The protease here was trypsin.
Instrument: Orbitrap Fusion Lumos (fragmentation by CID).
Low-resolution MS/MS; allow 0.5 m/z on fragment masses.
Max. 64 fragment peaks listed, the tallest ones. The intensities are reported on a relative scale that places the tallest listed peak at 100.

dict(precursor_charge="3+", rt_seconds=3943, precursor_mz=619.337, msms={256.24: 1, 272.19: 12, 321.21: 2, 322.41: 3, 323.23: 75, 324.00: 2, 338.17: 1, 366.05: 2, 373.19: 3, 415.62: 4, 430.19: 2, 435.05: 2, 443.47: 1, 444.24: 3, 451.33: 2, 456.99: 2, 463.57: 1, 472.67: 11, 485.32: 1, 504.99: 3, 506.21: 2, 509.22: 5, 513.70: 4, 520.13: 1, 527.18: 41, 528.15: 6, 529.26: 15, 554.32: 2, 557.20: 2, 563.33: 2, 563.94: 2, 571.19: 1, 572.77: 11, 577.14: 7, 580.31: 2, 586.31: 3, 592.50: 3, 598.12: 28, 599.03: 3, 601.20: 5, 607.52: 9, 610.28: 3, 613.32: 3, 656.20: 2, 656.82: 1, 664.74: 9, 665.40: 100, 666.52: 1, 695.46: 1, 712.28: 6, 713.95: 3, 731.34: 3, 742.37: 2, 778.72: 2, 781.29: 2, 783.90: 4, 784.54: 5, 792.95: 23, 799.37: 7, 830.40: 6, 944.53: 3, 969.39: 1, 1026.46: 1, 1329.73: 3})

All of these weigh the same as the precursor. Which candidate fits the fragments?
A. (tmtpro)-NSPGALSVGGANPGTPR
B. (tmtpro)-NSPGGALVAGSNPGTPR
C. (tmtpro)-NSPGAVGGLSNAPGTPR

Answer C: (tmtpro)-NSPGAVGGLSNAPGTPR.

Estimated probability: 99%
Peak annotations:
- y2, 272.19
- y3, 373.19
- y4, 430.19
- y5, 527.18
- y7, 712.28
- y8, 799.37
- y11, 1026.46
- y11^2, 513.70
- y12^2, 563.33
- b5, 731.34
- b6, 830.40
- b8, 944.53
- b8^2, 472.67
- b9^2, 529.26
- b10^2, 572.77
- b12, 1329.73
- b12^2, 665.40
- b13^2, 713.95
- b15^2, 792.95
- y5-18, 509.22
- b3-17, 586.31
- b15-18^2, 783.90
- prec-18^3, 613.32
- y5 isotope, 528.15